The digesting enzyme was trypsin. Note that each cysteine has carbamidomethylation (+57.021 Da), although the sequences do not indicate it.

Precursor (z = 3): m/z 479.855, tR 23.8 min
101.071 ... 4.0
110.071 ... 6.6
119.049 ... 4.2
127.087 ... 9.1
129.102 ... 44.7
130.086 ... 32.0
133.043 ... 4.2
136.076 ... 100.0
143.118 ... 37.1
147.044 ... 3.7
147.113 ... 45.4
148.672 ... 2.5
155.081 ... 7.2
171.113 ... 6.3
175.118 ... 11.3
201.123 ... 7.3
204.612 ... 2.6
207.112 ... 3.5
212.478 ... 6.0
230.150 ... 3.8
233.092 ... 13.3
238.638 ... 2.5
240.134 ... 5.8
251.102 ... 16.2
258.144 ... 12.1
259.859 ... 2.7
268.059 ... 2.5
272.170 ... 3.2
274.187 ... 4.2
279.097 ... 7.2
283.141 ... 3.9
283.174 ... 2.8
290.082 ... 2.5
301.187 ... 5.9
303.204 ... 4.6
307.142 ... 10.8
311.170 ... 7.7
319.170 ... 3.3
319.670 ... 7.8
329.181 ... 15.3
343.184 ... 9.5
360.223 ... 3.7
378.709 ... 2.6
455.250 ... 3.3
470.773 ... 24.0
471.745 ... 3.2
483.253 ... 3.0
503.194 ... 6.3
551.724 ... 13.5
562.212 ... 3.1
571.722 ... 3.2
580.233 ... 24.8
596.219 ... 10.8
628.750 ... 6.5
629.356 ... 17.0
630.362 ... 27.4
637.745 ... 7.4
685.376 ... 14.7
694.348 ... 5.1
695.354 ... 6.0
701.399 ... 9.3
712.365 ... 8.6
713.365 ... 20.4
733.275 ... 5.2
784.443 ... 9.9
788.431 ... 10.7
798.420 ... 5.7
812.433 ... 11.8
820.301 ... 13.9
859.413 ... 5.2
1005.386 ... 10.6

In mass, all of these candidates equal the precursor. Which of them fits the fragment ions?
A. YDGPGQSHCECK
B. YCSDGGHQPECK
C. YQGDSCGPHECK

A - YDGPGQSHCECK. The counts of b and y ions that match are 11 for A, 3 for B and 3 for C.

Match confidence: 99%
Assignments:
101.071: imm. Q
110.071: imm. H
127.087: int. GP-CO
129.102: y(1)-H2O
130.086: y(1)-NH3
133.043: imm. C(cam)
136.076: imm. Y
147.113: y(1)
155.081: int. GP
251.102: a(2)
279.097: b(2)
283.141: int. PGQ
290.082: int. CE
307.142: y(2)
503.194: y(8)++
551.724: y(9)++
571.722: y(10)-NH3++
580.233: y(10)++
596.219: y(4)
628.750: y(11)-H2O++
637.745: y(11)++
733.275: y(5)
820.301: y(6)
1005.386: y(8)